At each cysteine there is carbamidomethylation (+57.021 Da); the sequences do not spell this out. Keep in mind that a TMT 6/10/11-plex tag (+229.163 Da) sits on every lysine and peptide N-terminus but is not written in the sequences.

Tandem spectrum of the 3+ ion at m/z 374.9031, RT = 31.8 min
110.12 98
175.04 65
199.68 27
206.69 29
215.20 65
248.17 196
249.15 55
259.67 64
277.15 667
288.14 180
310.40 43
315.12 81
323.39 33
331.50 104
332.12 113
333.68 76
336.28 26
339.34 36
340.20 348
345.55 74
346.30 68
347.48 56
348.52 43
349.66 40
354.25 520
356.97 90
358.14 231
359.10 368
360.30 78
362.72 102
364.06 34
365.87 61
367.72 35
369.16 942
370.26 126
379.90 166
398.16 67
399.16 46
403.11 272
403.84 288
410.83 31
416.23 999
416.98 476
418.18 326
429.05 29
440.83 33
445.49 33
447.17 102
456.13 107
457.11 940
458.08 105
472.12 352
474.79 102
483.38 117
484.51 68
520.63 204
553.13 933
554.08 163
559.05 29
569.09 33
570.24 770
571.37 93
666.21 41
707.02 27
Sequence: QVLHQLR
Assignment confidence: 50%
Not ruled out: QVIHQLR 50%
Observed mass: 1121.687 Da
Peak identities, assuming the first:
- imm. H, 110.12
- y1, 175.04
- y4++, 277.15
- y2, 288.14
- y5++, 333.68
- b4++, 354.25
- b1, 358.14
- parent-H2O+++, 369.16
- y3-H2O, 398.16
- y3, 416.23
- b2, 457.11
- b2 13C, 458.08
- b6++, 474.79
- y4, 553.13
- y4 13C, 554.08
- b3, 570.24
- b3 13C, 571.37
- y5, 666.21

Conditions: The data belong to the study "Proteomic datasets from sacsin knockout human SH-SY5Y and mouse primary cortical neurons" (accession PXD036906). The sample was obtained from Mus musculus. Protease: trypsin. Method used for fragmentation: CID. Fragment tolerance: 0.5 m/z.